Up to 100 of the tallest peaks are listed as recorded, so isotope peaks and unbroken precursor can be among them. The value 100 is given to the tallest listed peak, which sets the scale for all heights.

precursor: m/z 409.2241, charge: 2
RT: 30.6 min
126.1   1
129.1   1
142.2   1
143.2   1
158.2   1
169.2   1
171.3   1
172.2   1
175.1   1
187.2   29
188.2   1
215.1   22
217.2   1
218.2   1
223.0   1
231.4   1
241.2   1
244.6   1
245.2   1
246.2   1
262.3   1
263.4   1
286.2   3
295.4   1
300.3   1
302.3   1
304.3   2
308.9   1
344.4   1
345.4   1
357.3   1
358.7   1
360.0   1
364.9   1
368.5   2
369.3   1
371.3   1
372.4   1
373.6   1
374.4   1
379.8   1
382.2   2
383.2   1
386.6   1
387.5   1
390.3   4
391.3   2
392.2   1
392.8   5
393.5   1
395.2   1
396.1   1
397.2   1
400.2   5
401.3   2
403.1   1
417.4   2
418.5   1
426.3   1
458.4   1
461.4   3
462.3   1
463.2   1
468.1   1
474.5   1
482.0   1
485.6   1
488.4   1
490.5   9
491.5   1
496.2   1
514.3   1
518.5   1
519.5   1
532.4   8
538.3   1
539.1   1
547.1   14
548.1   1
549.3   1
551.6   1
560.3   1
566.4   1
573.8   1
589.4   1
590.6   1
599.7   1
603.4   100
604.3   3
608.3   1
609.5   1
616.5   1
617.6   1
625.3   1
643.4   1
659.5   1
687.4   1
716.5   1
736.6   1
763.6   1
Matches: {"TLADIER": 0.99}
PTMs: none; Theoretical neutral mass: 816.4341 Da; Matched intensity: 66%; Bonds covered: 3 of 6; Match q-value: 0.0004; Measured neutral mass: 816.434 Da; Residues the ladder does not order: T1-L2, I5-R7
Peaks accounted for:
mz,ion
603.4,y5
187.2,a2
215.1,b2
532.4,y4
604.3,y5 13C
417.4,y3
418.5,y3 13C

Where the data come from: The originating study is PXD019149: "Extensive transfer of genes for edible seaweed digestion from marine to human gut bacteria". The sample originates from Bacteroides thetaiotaomicron. Experimental condition: strain: 3731. Digestion protease: trypsin. Acquisition: CID on LTQ Orbitrap Classic. Fragment masses are of low resolution, good to about 0.5 m/z.